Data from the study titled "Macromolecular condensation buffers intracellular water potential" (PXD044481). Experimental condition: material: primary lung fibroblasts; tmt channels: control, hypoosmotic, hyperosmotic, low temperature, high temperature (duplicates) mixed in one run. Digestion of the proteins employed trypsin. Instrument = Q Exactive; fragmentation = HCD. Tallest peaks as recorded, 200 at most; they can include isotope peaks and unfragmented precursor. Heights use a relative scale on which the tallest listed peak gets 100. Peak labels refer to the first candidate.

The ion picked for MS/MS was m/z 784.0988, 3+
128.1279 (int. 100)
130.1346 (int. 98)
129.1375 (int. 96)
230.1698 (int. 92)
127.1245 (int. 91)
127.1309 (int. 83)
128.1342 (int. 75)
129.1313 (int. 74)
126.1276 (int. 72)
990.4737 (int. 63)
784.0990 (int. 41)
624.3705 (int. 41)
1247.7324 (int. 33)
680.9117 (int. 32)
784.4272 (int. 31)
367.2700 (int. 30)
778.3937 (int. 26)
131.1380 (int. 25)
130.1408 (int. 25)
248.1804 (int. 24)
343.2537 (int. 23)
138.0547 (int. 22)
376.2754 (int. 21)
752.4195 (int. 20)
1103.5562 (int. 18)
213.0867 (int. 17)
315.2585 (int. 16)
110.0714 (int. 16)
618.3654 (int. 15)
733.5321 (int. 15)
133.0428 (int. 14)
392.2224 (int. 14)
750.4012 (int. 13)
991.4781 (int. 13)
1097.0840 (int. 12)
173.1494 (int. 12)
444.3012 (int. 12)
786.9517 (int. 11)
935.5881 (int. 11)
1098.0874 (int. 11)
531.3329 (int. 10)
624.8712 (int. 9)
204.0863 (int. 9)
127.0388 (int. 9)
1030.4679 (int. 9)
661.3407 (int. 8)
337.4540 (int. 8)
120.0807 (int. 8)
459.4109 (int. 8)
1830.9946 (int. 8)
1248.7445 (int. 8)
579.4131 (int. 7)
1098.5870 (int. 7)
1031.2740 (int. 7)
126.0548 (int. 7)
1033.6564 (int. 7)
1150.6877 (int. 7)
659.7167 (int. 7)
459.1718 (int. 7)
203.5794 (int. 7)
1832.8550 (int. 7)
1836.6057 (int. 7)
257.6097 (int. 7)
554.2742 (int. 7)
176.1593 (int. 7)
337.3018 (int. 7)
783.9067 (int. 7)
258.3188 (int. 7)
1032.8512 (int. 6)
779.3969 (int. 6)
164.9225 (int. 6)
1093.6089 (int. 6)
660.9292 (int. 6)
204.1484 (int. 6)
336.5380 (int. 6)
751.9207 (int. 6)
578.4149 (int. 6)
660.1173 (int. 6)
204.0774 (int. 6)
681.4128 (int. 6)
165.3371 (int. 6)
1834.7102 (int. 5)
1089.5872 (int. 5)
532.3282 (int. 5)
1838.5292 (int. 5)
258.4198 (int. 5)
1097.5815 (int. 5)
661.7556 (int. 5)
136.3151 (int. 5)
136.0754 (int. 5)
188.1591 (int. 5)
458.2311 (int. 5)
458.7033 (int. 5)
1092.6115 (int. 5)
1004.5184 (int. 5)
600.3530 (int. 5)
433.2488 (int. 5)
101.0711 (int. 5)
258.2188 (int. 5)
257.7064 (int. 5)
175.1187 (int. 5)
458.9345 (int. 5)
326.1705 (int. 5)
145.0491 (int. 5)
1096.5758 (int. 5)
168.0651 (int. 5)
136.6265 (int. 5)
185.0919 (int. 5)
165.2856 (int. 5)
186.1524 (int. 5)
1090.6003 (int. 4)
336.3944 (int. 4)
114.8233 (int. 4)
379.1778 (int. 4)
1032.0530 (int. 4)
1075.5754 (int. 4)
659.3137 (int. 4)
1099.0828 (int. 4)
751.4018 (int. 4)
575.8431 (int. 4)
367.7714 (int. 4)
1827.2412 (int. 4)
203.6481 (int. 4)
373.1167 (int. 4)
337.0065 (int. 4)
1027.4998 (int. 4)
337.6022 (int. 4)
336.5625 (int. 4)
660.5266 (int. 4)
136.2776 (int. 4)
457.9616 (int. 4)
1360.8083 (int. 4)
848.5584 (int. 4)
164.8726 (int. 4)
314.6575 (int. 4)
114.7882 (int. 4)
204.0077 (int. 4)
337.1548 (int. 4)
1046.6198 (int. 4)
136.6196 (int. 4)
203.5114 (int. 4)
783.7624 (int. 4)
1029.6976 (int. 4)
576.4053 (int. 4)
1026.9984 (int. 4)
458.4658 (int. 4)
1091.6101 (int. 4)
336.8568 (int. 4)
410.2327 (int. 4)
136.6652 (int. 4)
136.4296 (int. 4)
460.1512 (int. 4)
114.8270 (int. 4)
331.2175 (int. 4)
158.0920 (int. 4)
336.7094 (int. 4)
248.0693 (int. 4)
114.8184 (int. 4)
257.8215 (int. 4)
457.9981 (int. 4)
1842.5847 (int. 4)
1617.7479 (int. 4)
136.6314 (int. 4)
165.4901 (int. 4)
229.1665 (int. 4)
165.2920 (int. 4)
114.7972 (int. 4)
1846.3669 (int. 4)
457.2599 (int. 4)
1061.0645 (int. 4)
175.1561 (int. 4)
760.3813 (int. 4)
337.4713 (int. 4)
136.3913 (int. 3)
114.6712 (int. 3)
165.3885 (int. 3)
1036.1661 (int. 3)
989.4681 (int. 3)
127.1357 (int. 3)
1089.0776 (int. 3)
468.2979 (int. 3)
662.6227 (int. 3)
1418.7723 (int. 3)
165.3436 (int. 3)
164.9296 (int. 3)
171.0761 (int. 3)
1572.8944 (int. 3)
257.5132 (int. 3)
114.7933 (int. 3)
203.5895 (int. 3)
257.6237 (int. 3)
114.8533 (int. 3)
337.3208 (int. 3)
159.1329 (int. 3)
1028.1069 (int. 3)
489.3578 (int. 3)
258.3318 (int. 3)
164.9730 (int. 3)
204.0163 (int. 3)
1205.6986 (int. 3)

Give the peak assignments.
101.0711: imm(Q) | 126.1276: reporter ion | 127.1245: reporter ion | 127.1309: reporter ion | 127.1357: reporter ion | 128.1279: reporter ion | 128.1342: reporter ion | 129.1313: reporter ion | 129.1375: reporter ion | 130.1346: reporter ion | 130.1408: reporter ion | 131.1380: reporter ion | 133.0428: imm(C(cam)) | 230.1698: intact tag | 315.2585: a1 | 326.1705: internal PDL | 343.2537: b1 | 367.2700: y2++ | 367.7714: y2++ 13C | 373.1167: internal C(+57.02)PD | 376.2754: y1 | 444.3012: b2 | 460.1512: internal SC(+57.02)PD | 468.2979: y4++ | 531.3329: b3 | 532.3282: y5++ | 575.8431: y6++ | 600.3530: b4-H2O | 618.3654: b4 | 624.3705: y7++ | 624.8712: y7++ 13C | 680.9117: y8++ | 681.4128: y8++ 13C | 733.5321: y2 | 750.4012: a5 | 751.4018: a5 13C | 760.3813: b5-H2O | 778.3937: b5 | 779.3969: b5 13C | 784.0990: parent+++ | 784.4272: parent+++ 13C | 786.9517: y10++ | 848.5584: y3 | 935.5881: y4 | 990.4737: b7 | 991.4781: b7 13C | 1004.5184: y14++ | 1046.6198: y5-NH3 | 1103.5562: b8 | 1150.6877: y6 | 1247.7324: y7 | 1248.7445: y7 13C | 1360.8083: y8 | 1572.8944: y10 | 1617.7479: b13

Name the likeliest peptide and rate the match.
(+229.16)-LTSSC(+57.02)PDLPSQSDK(+229.16)K(+229.16) [99%]

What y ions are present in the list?
y1, y2, y3, y4, y5, y6, y7, y8, y10 and y14.

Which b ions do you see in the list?
b1, b2, b3, b4, b5, b7, b8 and b13.

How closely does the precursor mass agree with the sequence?
The calculated value is m/z 784.1012, and the resulting error is -3.1 ppm.

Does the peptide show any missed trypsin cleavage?
1 missed, following K14.